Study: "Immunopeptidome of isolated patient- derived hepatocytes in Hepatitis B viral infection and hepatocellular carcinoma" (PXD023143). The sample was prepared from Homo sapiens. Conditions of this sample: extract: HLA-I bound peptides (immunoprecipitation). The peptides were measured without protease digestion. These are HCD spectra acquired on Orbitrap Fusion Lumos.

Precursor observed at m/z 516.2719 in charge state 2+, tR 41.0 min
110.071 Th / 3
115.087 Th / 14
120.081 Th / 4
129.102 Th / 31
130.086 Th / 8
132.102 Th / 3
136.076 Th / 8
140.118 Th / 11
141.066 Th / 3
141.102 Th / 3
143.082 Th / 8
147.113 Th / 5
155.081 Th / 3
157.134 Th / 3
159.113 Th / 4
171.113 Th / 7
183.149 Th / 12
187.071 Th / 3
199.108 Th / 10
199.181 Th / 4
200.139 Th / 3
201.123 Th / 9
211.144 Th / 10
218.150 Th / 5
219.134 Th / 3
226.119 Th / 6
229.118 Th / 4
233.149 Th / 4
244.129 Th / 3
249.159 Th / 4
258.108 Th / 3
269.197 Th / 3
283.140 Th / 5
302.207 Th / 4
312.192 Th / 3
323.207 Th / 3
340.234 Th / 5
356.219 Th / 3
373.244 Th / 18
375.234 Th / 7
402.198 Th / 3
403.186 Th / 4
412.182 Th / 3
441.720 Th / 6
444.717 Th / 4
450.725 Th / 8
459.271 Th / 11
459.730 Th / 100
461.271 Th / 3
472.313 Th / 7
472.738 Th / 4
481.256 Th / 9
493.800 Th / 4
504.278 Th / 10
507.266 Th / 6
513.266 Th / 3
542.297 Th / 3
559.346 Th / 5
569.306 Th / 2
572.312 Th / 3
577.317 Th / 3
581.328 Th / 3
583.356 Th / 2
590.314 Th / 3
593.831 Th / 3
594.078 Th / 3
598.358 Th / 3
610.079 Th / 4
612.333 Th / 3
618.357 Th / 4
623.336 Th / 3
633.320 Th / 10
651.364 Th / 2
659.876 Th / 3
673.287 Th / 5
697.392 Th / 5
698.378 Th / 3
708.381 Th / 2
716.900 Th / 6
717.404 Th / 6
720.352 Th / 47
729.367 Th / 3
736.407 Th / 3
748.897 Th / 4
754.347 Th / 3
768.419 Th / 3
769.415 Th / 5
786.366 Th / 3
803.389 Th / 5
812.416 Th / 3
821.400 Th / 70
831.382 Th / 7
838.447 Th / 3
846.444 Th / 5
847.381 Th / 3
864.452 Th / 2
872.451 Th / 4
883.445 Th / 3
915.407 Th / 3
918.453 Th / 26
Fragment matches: 132.102: y_1; 375.234: y_3; 504.278: y_4; 633.320: y_5; 720.352: y_6; 821.400: y_7; 918.453: y_8; 459.730: y_8^2; 211.144: b_2; 312.192: b_3; 450.725: b_8^2; 244.129: y_4-NH3^2; 803.389: y_7-H2O; 402.198: y_7-H2O^2; 441.720: b_8-H2O^2; 183.149: a_2; 507.266: precursor-H2O^2; 171.113: int PT-CO; 199.108: int PT
Candidates:
- LPTSEESRL - 0.98
PTMs: none | Calculated monoisotopic mass: 1030.5295 Da | Precursor error: -0.2 ppm | Explained intensity: 47% | Cleavages seen: 7 of 8 | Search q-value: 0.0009 | Source protein: Zinc finger protein 609 (ZNF609, O15014) | Organism: Homo sapiens | Order not shown by the fragments: S7-R8